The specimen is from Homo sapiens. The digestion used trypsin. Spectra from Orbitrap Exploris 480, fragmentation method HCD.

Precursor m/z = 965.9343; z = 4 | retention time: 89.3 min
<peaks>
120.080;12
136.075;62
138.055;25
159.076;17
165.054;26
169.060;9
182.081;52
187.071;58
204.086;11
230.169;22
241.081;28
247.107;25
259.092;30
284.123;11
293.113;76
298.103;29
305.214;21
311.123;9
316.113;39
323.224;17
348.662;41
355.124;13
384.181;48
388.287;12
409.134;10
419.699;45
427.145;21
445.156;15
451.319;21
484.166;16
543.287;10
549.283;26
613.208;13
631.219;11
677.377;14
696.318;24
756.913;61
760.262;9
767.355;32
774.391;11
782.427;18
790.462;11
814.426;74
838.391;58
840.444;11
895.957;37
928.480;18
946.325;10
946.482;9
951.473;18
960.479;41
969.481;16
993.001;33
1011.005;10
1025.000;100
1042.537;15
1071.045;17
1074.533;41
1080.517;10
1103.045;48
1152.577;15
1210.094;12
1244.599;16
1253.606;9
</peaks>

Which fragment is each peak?
182.081 [y1 +Y] | 311.123 [y2 +E] | 549.283 [b2 +[TMTpro]-ED] | 696.318 [b3 +M[Oxidation]] | 767.355 [b4 +A] | 838.391 [b5 +A] | 951.473 [b6 +L] | 1080.517 [b7 +E] | 756.913 [b8^2 +K[TMTpro]] | 814.426 [b9^2 +D] | 895.957 [b10^2 +Y] | 960.479 [b11^2 +E] | 1025.000 [b12^2 +E] | 1074.533 [b13^2 +V] | 1103.045 [b14^2 +G] | 1152.577 [b15^2 +V] | 1210.094 [b16^2 +D] | 1253.606 [b17^2 +S] | 293.113 [y2-H2O] | 774.391 [b5-CH4SO] | 1244.599 [b17-H2O^2] | 159.076 [int EG-CO] | 169.060 [int EG-H2O] | 187.071 [int EG] | 241.081 [int EE-H2O] | 259.092 [int EE] | 298.103 [int EGE-H2O] | 316.113 [int EGE] | 445.156 [int EGEE] | 677.377 [int EK[TMTpro]D] | 790.462 [int LEK[TMTpro]D] | 840.444 [int EK[TMTpro]DY] | 136.075 [immonium Y] | 305.214 [intact tag]

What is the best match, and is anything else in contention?
[TMTpro]-EDM[Oxidation]AALEK[TMTpro]DYEEVGVDSVEGEGEEEGEEY, very high